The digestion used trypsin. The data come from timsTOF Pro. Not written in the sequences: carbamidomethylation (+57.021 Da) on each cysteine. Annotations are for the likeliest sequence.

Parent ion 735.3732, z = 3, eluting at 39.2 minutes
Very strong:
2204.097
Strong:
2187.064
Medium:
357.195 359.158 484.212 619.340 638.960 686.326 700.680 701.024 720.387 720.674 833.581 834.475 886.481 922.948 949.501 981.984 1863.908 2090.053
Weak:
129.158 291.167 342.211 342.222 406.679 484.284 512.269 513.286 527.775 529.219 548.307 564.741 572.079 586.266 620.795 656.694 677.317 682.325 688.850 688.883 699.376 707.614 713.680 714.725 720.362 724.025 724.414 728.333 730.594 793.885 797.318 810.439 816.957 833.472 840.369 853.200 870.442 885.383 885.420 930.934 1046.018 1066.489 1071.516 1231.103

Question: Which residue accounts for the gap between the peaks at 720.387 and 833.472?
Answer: A gap of 113.085 fits leucine or isoleucine (L/I), residue mass 113.084.

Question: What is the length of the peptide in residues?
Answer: Residue count: 21.

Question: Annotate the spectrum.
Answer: 2204.097 prec; 720.387 y8; 922.948 y18-H2O++; 619.340 y7; 2090.053 y20; 686.326 b12++; 291.167 y3; 548.307 y6; 833.472 y9; 699.376 b6; 688.850 y14++; 342.211 b3; 677.317 b12-H2O++; 1071.516 b9

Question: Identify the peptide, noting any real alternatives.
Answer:
* NKVEEVEKDNADLTAGLSGSK (confidence 99%)

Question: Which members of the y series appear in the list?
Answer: y3, y6, y7, y8, y9, y14 and y20.

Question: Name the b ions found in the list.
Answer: b3, b6, b9 and b12.